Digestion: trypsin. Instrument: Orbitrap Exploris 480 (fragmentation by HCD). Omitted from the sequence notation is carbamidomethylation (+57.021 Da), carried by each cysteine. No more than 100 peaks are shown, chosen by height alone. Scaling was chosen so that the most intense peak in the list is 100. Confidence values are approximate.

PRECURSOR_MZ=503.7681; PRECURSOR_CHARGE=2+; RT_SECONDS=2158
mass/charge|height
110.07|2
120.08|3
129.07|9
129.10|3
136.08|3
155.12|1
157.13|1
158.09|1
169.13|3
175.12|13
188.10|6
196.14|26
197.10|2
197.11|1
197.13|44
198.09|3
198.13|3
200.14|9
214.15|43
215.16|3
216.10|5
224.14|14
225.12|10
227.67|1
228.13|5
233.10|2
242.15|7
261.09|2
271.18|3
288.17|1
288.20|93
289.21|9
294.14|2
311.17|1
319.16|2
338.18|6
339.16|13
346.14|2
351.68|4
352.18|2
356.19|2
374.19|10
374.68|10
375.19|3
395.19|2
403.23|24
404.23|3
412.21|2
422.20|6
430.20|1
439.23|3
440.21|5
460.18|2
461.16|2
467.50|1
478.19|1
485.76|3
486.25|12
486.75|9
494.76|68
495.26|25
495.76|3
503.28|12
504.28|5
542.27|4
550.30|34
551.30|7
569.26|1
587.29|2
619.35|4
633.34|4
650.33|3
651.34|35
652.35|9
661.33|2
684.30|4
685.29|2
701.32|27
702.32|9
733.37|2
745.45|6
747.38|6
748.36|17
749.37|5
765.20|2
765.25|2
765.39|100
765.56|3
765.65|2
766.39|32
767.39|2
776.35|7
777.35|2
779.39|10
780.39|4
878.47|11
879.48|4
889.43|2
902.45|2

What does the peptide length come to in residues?
Its length is 8 residues.

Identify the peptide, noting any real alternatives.
QINTFDLR
Posterior probability: 0.99

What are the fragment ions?
y1+: 175.12
y2+: 288.20
y3+: 403.23
y4+: 550.30
y5+: 651.34
y6+: 765.39
y7+: 878.47
b2+: 242.15
b3+: 356.19
y1-NH3+: 158.09
y2-NH3+: 271.18
y5-H2O+: 633.34
y6-H2O+: 747.38
y6-NH3+: 748.36
y6-H2O++: 374.19
y6-NH3++: 374.68
b2-H2O+: 224.14
b2-NH3+: 225.12
b3-H2O+: 338.18
b3-NH3+: 339.16
b4-H2O+: 439.23
b4-NH3+: 440.21
b6-H2O+: 701.32
a2+: 214.15
parent-H2O++: 494.76
internal NT-CO: 188.10
internal NT-H2O: 198.09
internal IN-CO: 200.14
internal NT: 216.10
internal IN: 228.13
internal NTFD: 478.19
F immonium: 120.08
a2+ iso1: 215.16
y2+ iso1: 289.21
y6-NH3++ iso1: 375.19
y3+ iso1: 404.23
parent-H2O++ iso1: 495.26
parent-H2O++ iso2: 495.76
y4+ iso1: 551.30
y5+ iso1: 652.35
y6-NH3+ iso1: 749.37
y6+ iso1: 766.39
y6+ iso2: 767.39
y7+ iso1: 879.48

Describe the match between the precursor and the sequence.
With a calculated m/z of 503.7694, the error comes to -2.7 ppm.

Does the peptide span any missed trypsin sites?
There are none.

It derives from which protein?
Lysosome-associated membrane glycoprotein 2 (LAMP2, P13473), residues 344 to 351.